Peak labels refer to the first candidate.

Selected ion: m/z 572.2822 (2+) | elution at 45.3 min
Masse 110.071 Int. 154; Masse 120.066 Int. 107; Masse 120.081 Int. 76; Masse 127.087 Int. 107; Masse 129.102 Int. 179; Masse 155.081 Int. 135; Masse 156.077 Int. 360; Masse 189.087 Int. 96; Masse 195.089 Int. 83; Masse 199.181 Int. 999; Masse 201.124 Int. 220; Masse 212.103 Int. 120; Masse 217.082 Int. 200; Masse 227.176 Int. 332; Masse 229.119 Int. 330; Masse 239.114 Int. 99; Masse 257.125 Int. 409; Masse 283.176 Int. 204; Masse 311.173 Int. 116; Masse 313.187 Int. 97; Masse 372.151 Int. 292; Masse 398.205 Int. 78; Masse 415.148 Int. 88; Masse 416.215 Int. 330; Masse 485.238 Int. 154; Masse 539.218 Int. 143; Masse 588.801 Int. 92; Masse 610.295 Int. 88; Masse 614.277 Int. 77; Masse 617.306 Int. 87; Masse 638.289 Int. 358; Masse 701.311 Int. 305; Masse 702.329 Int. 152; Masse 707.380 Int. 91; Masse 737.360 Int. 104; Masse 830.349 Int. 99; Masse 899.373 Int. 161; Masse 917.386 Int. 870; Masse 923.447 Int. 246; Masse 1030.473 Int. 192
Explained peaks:
156.077: y1
257.125: y2
372.151: y3
485.238: y4
614.277: y5
701.311: y6
830.349: y7
917.386: y8
1030.473: y9
227.176: b2
239.114: y2-H2O
899.373: y8-H2O
199.181: a2
189.087: int SE-CO
201.124: int LS
217.082: int SE
229.119: int ID
110.071: imm H
Ranking:
* ILSESEIDTH | almost certain, 99%
Mods: none; Formula: C48H78N12O20; Matched intensity: 63%; Backbone bonds with an ion: 9 of 9; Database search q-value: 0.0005; Protein: Proteasome subunit alpha type (psma6a, Q7SXN6); Residues: 229-238; Species: Danio rerio; Precursor neutral mass: 1142.550 Da; Termini: one end was not made by the enzyme

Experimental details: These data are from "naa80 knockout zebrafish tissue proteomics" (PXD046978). Origin (species): Danio rerio. Experimental condition: material: gut; genotype: wild type. Protease: trypsin. Run on Orbitrap Exploris 480, fragmented with HCD.